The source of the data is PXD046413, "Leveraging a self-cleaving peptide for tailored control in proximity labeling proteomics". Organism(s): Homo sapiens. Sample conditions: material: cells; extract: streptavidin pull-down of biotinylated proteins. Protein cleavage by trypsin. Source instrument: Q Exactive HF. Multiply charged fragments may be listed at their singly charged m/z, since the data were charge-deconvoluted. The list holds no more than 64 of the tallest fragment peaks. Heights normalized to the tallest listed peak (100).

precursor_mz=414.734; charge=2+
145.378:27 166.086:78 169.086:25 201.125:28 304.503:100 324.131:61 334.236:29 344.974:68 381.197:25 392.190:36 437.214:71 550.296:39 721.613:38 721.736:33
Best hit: GEHLLLF, very strong, 98%
Modifications: none | Elemental formula: C40H61N9O10 | Explained intensity: 38% | Bond coverage: 4 of 6 | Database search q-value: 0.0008 | Protein's organism: Homo sapiens | Termini: one end was not made by the enzyme | Residues whose order the peaks leave open: G1-H3
Peak assignments: y1 166.086, b3 324.131, b4 437.214, b5 550.296